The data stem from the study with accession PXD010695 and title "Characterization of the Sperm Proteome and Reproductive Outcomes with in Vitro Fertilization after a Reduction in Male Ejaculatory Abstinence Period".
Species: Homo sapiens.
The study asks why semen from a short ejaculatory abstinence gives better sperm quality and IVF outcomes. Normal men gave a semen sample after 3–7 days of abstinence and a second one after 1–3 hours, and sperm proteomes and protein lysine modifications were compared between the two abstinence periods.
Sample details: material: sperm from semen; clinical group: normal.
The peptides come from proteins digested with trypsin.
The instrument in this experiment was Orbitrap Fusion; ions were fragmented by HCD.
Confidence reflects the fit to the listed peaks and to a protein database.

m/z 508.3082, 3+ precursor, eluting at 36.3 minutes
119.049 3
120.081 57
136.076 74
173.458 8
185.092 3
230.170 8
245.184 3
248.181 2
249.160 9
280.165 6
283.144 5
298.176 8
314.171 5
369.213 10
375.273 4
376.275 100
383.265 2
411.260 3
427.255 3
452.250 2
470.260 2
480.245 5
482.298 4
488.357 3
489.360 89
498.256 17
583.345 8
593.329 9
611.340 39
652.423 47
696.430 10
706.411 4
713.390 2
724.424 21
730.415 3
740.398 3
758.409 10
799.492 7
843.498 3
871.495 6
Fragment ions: 376.275 y(1) +K[+229.1629], 489.360 y(2) +L, 245.184 y(2)++, 652.423 y(3) +Y, 799.492 y(4) +F, 298.176 b(3) +IPS, 411.260 b(4) +L, 482.298 b(5) +A, 611.340 b(6) +E, 724.424 b(7) +L, 871.495 b(8) +F, 280.165 b(3)-H2O, 593.329 b(6)-H2O, 706.411 b(7)-H2O, 383.265 a(4), 583.345 a(6), 696.430 a(7), 843.498 a(8), 185.092 int. PS, 314.171 int. LAE, 369.213 int. PSLA, 427.255 int. LAEL, 498.256 int. PSLAE, 120.081 immonium F, 136.076 immonium Y, 230.170 tag ion
ID: IPSLAELFYLK[+229.1629] (confidence 99%)
Chemical formula: C72[13C]4H120N13[15N]O18; Theoretical neutral mass: 1521.9010 Da; Cleavages seen: 8 of 10; Observed mass: 1521.903 Da